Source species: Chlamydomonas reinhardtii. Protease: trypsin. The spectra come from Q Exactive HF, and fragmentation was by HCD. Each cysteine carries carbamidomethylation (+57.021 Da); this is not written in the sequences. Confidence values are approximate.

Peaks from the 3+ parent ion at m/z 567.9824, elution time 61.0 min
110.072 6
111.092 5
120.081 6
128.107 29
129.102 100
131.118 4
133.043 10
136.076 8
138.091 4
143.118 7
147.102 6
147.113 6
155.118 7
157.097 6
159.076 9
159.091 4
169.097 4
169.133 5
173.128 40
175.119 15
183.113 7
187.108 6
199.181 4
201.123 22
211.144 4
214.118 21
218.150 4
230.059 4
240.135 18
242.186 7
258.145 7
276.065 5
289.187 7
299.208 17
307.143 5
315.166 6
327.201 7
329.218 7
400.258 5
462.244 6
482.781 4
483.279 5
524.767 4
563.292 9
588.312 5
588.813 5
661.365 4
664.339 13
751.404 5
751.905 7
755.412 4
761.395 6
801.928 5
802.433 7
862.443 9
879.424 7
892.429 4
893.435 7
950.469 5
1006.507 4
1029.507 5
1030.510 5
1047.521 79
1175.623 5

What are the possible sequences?
VTGVGLKPAGSATTTWR
Probability: 0.99

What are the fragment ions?
129.102 → int GV-CO
157.097 → int GV
159.076 → int TG
159.091 → imm(W)
169.097 → int PA
173.128 → a2
175.119 → y1
183.113 → b2-H2O
201.123 → b2
214.118 → int GVG
240.135 → b3-H2O
242.186 → int LK
258.145 → b3
299.208 → int GLK
315.166 → int TGVG
327.201 → int GVGL
462.244 → y3
563.292 → y4
588.312 → y11(2+)
588.813 → y11(2+) iso1
664.339 → y5
751.404 → y15(2+)
751.905 → y15(2+) iso1
755.412 → b16-H2O(2+)
801.928 → y16(2+)
802.433 → y16(2+) iso1
879.424 → y8
950.469 → y9
1029.507 → y10-H2O
1030.510 → y10-H2O iso1
1047.521 → y10
1175.623 → y11

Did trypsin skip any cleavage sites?
No missed cleavages.

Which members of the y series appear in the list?
y1, y3, y4, y5, y8, y9, y10, y11, y15 and y16.

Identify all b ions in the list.
b2 and b3.